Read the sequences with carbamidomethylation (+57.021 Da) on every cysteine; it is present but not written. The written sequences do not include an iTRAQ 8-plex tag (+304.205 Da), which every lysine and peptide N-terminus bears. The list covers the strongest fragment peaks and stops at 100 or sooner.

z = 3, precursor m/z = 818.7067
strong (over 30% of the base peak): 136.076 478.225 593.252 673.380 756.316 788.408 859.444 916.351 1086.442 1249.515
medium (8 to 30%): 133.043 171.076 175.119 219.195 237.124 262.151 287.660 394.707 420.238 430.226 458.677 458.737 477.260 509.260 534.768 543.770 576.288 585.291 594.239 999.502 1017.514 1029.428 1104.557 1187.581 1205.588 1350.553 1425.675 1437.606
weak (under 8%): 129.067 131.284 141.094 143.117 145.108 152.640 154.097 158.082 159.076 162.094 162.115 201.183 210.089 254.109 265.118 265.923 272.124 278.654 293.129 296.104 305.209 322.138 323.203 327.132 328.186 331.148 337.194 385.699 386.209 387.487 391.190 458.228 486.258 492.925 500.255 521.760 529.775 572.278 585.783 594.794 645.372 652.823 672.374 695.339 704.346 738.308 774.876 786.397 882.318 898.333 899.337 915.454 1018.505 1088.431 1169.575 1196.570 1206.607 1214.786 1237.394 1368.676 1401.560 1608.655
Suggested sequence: DGPVDAGTSTYGICYN(deam)SESR
Certainty: very high, 99%
Calculated mass: 2453.0960 Da; Precursor mass error: +0.9 ppm; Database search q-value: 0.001; Source protein: Iron starvation induced protein (ISIP2B, B7G9B1); Residues: 157-176
What each peak is: 175.12 y1, 262.15 y2, 391.19 y3, 478.23 y4, 593.25 y5, 756.32 y6, 916.35 y7, 458.68 y7^2, 1029.43 y8, 1086.44 y9, 1249.52 y10, 1350.55 y11, 1437.61 y12, 420.24 b1, 477.26 b2, 673.38 b4, 788.41 b5, 859.44 b6, 1017.51 b8, 1104.56 b9, 1205.59 b10, 1425.68 b12, 738.31 y6-H2O, 898.33 y7-H2O, 999.50 b8-H2O, 1187.58 b10-H2O, 129.07 int AG, 159.08 int GT, 237.12 int TY-CO, 265.12 int TY, 322.14 int TYG, 133.04 imm C(cam), 136.08 imm Y

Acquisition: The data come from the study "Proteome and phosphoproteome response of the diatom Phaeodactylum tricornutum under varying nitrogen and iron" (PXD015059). The analysed material came from Phaeodactylum tricornutum. Sample conditions: material: cells. The peptides result from digestion with trypsin. The data come from LTQ Orbitrap Velos.